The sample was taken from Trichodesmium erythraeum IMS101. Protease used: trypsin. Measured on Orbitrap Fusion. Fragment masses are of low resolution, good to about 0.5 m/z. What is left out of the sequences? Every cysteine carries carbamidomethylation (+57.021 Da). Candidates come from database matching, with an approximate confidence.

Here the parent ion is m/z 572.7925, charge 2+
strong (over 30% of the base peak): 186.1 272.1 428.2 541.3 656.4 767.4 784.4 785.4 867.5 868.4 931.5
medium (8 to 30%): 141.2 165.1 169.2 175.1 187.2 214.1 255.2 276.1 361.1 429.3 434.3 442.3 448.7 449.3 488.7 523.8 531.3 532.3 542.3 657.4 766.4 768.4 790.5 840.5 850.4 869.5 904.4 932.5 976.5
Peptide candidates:
#1 NVM[Oxidation]QDLGVPR (confidence 99%)
Modifications: oxidation on M3 | Formula: C47H81N15O16S | Precursor mass error: -0.2 ppm | Explained intensity: 69% | Bond coverage: 7 of 9 | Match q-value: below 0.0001 | From protein: Phasin family protein (Tery_1468, Q115R6) | Location: 72-81 | Organism: Trichodesmium erythraeum | Observed mass: 1143.570 Da | Stretches of unproven order: N1-V2, G7-V8
Fragment assignments:
175.1 y1
186.1 a2
214.1 b2
255.2 y2-NH3
272.1 y2
361.1 b3
428.2 y4
429.3 y4 13C
541.3 y5
542.3 y5 13C
656.4 y6
657.4 y6 13C
766.4 y7-H2O
767.4 y7-NH3
768.4 y7-NH3 13C
784.4 y7
785.4 y7 13C
931.5 y8
932.5 y8 13C